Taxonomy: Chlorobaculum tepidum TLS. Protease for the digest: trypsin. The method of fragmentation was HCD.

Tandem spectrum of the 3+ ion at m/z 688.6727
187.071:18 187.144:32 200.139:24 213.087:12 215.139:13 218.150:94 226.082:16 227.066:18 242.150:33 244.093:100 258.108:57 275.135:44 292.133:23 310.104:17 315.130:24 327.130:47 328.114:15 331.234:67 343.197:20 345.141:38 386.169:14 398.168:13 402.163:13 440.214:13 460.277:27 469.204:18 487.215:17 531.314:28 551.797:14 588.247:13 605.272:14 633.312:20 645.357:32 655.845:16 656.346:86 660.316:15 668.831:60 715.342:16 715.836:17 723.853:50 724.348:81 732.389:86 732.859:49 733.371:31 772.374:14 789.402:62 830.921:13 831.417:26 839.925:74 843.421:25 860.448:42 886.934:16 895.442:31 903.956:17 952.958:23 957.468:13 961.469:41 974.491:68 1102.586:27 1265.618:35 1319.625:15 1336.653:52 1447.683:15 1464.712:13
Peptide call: AADQTLQAM[+31.9898]KNQSNAELAK
Certainty: 0.90
Mods: dioxidation on M9; Formula: C83H142N26O33S; Explained intensity: 82%; Species: Chlorobaculum tepidum
Ion assignments: internal AD = 187.071 | internal TL-CO = 187.144 | y2-H2O = 200.139 | internal TL = 215.139 | y2 = 218.150 | internal LQ = 242.150 | internal DQ = 244.093 | b3 = 258.108 | internal M[+31.9898]K = 292.133 | internal ADQ = 315.130 | internal DQT-H2O = 327.130 | y3 = 331.234 | internal QTL = 343.197 | internal DQT = 345.141 | b4 = 386.169 | internal SNAE = 402.163 | y4 = 460.277 | b5-H2O = 469.204 | b5 = 487.215 | y5 = 531.314 | y10++ = 551.797 | y11++ = 633.312 | y6 = 645.357 | y12-NH3++ = 660.316 | y12++ = 668.831 | y13-H2O++ = 723.853 | y13-NH3++ = 724.348 | y7 = 732.389 | y13++ = 732.859 | y14++ = 789.402 | y15-H2O++ = 830.921 | y15-NH3++ = 831.417 | y15++ = 839.925 | y8-NH3 = 843.421 | y8 = 860.448 | y16-NH3++ = 895.442 | y16++ = 903.956 | y17-NH3++ = 952.958 | y9-NH3 = 957.468 | y17++ = 961.469 | y9 = 974.491 | y10 = 1102.586 | y11 = 1265.618 | y12-NH3 = 1319.625 | y12 = 1336.653 | y13-NH3 = 1447.683 | y13 = 1464.712